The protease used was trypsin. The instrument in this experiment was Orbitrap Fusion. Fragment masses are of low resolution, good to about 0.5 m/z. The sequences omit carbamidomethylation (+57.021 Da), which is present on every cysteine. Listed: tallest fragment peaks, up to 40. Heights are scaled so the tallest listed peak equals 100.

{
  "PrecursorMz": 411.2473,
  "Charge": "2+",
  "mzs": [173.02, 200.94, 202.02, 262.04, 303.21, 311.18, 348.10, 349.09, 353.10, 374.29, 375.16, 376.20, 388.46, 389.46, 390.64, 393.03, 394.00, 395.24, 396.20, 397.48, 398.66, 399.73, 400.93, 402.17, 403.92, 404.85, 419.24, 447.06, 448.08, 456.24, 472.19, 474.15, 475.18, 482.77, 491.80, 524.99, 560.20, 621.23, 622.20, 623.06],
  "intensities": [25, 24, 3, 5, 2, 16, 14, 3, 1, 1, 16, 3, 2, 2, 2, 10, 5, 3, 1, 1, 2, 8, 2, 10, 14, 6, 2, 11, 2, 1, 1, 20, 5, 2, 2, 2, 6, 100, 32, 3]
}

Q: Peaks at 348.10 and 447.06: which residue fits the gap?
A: The difference is 98.96, which corresponds to valine (V), residue mass 99.07.

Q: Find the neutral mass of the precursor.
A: 820.480 Da; that is (m/z − 1.00728) times 2.

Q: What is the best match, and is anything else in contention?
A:
1. SLFVLSR (confidence 0.95)

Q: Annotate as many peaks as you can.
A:
262.04 → y2
375.16 → y3
474.15 → y4
621.23 → y5
311.18 → y5^2+
200.94 → b2
348.10 → b3
447.06 → b4
560.20 → b5
173.02 → a2
402.17 → parent-H2O^2+
376.20 → y3 13C
448.08 → b4 13C
475.18 → y4 13C
622.20 → y5 13C